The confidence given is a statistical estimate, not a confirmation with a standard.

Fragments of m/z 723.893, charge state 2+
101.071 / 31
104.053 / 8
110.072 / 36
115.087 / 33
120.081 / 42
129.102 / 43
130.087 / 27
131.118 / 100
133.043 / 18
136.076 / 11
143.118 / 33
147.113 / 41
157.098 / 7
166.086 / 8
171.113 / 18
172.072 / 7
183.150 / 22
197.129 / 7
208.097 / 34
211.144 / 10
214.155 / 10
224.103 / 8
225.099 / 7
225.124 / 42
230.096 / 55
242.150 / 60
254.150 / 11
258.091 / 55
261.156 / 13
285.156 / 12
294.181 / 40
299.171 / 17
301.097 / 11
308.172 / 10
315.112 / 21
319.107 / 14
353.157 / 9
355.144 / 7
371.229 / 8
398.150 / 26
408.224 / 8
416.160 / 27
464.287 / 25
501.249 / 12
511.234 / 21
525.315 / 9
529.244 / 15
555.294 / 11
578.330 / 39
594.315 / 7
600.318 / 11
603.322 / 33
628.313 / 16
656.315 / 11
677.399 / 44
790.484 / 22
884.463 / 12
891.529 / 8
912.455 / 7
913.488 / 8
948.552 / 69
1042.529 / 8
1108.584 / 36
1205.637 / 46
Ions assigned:
- 948.552: y9
- 242.150: b2
- 1205.637: y11
- 677.399: y6
- 129.102: y1-H2O
- 120.081: Imm-F
- 225.124: b2-NH3
- 147.113: y1
- 294.181: y2
- 578.330: y5
- 1108.584: y10
- 603.322: y11^2+
- 101.071: Imm-Q
- 416.160: PC[+57.0215]GT internal
- 130.087: y1-NH3
- 464.287: y4
- 790.484: y7
- 315.112: PC[+57.0215]G internal
- 133.043: Imm-C(cam)
- 628.313: PC[+57.0215]GTIV internal
- 529.244: PC[+57.0215]GTI internal
- 319.107: C[+57.0215]GT internal
- 285.156: NGL internal
- 301.097: C[+57.0215]GT-H2O internal
- 214.155: a2
- 371.229: GTIV internal
- 891.529: y8
- 594.315: y11-H2O^2+
Peptide call: IQPC[+57.0215]GTIVNGLFK
Posterior probability: 99%
Modified residues: carbamidomethylation on C4
Explained intensity: 55%
Bonds covered: 10 of 12
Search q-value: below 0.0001
Protein match: Interferon-inducible protein AIM2 (Aim2, Q91VJ1)
Taxon: Mus musculus
Neutral mass: 1445.771 Da
Residues whose order the peaks leave open: I1-Q2, G10-L11

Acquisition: The specimen is from Mus musculus. Conditions of this sample: fraction: SAX fraction pH 11. Digest: trypsin. The method of fragmentation was HCD.